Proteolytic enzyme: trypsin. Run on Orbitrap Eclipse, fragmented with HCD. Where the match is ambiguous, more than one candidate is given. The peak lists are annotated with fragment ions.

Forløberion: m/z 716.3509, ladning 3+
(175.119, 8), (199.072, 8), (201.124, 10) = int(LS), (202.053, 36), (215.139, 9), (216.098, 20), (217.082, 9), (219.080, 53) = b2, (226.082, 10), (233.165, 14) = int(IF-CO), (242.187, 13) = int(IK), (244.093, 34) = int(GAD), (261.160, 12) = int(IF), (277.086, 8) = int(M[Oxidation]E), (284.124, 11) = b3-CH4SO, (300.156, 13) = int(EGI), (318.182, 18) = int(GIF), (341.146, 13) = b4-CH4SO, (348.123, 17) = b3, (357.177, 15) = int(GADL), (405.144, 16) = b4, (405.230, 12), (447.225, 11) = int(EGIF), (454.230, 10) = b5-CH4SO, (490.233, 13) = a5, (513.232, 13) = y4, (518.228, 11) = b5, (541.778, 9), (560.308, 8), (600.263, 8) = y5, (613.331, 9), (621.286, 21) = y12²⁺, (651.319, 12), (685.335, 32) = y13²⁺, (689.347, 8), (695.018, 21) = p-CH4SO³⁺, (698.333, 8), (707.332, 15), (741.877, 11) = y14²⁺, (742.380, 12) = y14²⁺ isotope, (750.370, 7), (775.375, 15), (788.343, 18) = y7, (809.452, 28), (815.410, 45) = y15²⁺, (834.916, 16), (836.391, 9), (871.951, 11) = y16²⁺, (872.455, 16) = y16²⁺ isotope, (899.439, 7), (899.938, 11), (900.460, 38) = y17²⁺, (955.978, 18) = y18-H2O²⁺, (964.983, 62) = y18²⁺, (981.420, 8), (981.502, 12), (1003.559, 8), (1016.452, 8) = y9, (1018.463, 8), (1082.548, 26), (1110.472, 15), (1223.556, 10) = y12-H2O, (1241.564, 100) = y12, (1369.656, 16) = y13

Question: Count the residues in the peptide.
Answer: Peptide length = 20 residues.

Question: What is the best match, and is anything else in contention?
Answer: AM[Oxidation]EGIFIKPGADLSTSHDEL (secure)

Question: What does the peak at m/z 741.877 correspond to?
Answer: The ion y14²⁺ accounts for m/z 741.877: the last 14 residues (IKPGADLSTSHDEL), charge 2+.

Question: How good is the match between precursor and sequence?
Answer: theoretical_mz=716.3490; error=+2.6 ppm.

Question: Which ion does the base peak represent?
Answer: For m/z 1241.564, the assignment is y12: the last 12 residues (PGADLSTSHDEL), charge 1+.